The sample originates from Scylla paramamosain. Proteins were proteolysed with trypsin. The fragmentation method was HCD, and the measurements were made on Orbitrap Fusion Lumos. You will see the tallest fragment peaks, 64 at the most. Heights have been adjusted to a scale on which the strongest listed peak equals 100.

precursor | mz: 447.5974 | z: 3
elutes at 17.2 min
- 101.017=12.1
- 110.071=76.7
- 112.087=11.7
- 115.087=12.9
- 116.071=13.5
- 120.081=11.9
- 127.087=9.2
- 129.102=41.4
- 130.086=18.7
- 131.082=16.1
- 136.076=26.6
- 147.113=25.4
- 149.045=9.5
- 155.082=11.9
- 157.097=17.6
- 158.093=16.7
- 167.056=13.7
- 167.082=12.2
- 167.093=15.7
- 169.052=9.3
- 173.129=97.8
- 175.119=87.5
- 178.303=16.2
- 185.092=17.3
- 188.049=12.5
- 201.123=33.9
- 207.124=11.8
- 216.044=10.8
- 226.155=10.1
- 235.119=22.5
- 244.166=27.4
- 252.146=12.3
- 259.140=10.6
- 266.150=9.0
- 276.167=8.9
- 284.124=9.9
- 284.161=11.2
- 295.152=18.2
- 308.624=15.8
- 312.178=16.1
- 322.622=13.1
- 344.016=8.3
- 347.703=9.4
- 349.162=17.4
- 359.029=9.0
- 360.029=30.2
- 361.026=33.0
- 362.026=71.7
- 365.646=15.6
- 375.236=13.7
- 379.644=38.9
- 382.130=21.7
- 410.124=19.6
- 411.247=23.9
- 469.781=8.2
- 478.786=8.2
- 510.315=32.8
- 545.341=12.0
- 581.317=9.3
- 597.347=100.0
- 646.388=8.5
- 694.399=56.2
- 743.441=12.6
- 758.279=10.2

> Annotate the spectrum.
y1 at 175.12, a2 at 201.12, y1-NH3 at 158.09, y3 at 375.24, y7 at 743.44, y5 at 545.34, imm(R-NH3) at 112.09, y2-NH3 at 259.14, b5-NH3 at 581.32, y2 at 276.17, y6 at 646.39, y9-H2O++ at 469.78, y9++ at 478.79

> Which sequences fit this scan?
DLRGRPTGIVTR
Reliability: 99%

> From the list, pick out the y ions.
y1, y2, y3, y5, y6, y7 and y9.

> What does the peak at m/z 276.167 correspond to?
The annotation at m/z 276.167 is y2, which stands for the last 2 residues (TR), charge 1+.

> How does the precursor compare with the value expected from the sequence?
Theory gives m/z 447.5968; the error is then +1.4 ppm.